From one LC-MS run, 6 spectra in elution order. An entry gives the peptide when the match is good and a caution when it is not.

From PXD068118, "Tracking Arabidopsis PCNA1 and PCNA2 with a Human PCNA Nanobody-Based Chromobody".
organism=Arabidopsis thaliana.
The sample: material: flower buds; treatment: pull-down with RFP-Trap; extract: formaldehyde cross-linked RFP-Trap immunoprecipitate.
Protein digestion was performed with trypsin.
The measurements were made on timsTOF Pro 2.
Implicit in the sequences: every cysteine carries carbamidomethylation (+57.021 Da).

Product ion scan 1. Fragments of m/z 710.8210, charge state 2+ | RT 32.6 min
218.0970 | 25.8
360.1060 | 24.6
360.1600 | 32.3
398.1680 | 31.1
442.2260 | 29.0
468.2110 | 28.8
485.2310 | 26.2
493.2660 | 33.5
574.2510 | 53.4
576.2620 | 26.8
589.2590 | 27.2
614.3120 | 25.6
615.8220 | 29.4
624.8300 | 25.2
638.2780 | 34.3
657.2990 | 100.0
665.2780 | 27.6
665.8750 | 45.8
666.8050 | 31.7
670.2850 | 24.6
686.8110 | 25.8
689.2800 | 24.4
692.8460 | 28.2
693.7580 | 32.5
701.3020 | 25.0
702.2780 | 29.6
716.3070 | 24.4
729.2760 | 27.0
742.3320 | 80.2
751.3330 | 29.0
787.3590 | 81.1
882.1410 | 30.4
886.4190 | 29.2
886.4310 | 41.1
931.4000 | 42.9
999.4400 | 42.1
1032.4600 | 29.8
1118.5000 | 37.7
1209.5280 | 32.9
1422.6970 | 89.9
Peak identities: b(6) 574.25 | b(8) +VN 787.36 | b(9) +V 886.43
Top hit: NVSTGDVNVEMNAA - uncertain

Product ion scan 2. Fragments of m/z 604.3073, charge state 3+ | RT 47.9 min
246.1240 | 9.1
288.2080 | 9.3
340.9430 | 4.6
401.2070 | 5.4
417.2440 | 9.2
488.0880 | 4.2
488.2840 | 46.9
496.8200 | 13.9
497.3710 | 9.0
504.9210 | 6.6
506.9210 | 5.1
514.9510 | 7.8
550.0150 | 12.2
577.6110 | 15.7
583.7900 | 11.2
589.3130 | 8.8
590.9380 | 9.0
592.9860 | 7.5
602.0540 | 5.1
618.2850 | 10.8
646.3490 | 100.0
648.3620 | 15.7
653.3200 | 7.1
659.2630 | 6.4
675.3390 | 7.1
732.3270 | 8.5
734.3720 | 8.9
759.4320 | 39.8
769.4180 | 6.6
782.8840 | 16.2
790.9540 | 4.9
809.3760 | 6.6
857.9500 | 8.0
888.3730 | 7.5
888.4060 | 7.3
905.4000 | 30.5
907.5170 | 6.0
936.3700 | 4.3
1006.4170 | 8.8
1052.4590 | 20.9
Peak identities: y(2) +LR 288.21 | y(3) +E 417.24 | y(4) +A 488.28 | y(6) +SA 646.35 | y(7) +I 759.43 | y(14)^2+ 782.88 | b(8) 905.40 | b(9) +F 1052.46 | b(8)-NH3 888.37 | b(11)-NH3^2+ 618.29 | b(12)-H2O^2+ 653.32
Top hit: VFDKDQN(+0.98)GFISAAELR - favoured or VFDKDQ(+0.98)NGFISAAELR - outside chance
Localization is not certain.

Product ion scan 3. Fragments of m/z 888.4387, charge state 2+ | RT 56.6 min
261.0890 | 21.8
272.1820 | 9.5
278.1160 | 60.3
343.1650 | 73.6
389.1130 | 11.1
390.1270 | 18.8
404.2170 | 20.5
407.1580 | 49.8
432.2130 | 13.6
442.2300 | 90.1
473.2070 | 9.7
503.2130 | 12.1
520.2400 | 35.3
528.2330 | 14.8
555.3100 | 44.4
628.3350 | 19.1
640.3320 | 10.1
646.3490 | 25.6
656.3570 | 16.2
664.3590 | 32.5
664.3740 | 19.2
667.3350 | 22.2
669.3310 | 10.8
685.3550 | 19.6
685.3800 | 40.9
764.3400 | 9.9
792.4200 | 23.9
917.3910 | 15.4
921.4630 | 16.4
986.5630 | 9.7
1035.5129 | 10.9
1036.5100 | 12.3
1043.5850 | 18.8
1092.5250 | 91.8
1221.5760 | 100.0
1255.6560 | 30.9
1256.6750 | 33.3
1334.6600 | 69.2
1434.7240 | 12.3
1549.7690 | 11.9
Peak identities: y(4) 432.21 | y(6) +TI 646.35 | y(9) +QVI 986.56 | y(10) +G 1043.59 | y(12) +PD 1255.66 | y(12)^2+ 628.34 | b(2) +NY 278.12 | b(3) +E 407.16 | b(4) +L 520.24 | b(8) 917.39 | b(2)-NH3 261.09 | b(3)-NH3 390.13 | b(4)-NH3 503.21
Top hit: NYELPDGQVITIGAER as its M+1 isotope - uncertain

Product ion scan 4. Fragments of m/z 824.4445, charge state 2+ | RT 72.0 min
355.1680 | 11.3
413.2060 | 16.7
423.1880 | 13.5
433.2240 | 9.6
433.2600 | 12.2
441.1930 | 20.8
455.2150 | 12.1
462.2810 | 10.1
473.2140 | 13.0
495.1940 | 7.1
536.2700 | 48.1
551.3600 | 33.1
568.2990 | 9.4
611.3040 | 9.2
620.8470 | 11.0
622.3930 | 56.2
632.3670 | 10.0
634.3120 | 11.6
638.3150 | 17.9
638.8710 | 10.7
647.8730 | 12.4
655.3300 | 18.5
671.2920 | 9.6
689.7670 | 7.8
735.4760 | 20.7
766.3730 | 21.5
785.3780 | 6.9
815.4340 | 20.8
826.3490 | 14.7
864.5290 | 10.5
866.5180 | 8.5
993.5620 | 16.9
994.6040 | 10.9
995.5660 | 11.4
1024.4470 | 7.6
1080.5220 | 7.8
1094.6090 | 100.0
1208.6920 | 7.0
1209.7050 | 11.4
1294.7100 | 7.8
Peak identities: y(4) 551.36 | y(5) +A 622.39 | y(6) +L 735.48 | y(7) +E 864.53 | y(8) +E 993.56 | b(6) 655.33 | b(6)-NH3 638.32 | b(7)-H2O 766.37 | b(10)-NH3 1080.52 | parent-H2O^2+ 815.43
Top hit: QIEGLNEELAYLKK - probable
Modified residues: none
Chemical formula: C74H122N18O24
Bond coverage: 5 of 13
Cleavage: one end was not made by the enzyme
Stretches of unproven order: Q1-N6, Y11-K14

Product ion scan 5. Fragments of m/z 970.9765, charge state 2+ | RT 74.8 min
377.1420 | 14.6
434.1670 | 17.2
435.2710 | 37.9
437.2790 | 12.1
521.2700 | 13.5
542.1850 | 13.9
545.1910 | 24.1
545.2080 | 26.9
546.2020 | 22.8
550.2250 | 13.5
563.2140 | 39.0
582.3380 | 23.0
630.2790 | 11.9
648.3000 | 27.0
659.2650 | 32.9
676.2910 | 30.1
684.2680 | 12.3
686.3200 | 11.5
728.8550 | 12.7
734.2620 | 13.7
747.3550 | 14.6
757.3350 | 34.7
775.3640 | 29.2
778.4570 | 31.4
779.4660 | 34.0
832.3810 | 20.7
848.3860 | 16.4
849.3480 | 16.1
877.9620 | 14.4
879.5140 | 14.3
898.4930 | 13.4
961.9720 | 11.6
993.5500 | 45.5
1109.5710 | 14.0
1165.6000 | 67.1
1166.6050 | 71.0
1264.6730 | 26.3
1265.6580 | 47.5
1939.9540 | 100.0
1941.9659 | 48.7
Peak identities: y(3) +FIR 435.27 | y(4) +F 582.34 | y(6) +PV 778.46 | y(7) +T 879.51 | y(8) +N 993.55 | y(10) +GN(+0.98) 1165.60 | y(11) +V 1264.67 | b(5) 563.21 | b(6) +L 676.29 | b(7) +V 775.36 | b(8) +G 832.38 | b(5)-H2O 545.19 | b(6)-NH3 659.27 | a(6) 648.30 | parent-NH3^2+ 961.97 | parent 1939.95 | internal NFD 377.14 | internal GNFD 434.17 | y(6) isotope 779.47 | y(10) isotope 1166.61
Top hit: EGNFDLVGN(+0.98)NTPVFFIR as its M+1 isotope - favoured or EGNFDLVGN(+0.98)N(+0.98)TPVFFIR - outside chance
Deamidation and a 13C precursor both add about 1 Da.

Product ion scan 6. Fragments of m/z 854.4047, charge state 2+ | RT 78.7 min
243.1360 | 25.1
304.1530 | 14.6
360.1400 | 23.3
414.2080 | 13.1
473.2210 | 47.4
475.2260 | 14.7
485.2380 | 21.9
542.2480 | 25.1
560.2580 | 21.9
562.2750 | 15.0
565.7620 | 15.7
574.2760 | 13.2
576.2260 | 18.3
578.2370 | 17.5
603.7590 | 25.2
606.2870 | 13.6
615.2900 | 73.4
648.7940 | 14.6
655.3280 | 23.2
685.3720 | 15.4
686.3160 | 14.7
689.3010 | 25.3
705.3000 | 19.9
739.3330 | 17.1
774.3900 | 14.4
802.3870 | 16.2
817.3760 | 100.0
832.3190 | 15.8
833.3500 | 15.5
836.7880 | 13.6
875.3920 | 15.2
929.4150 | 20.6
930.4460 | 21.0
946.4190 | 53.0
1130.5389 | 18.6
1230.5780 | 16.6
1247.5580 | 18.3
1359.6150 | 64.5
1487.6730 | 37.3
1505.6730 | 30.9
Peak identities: y(5) 562.28 | b(5) 576.23 | b(7) +QI 817.38 | b(8) +E 946.42 | b(11) +SLT 1247.56 | b(13) +EE 1505.67 | b(11)-NH3 1230.58 | b(12)-NH3 1359.62 | b(13)-H2O 1487.67 | internal TEE 360.14 | internal LTEE 473.22
Top hit: ADLEM(+15.99)QIESLTEELA - favoured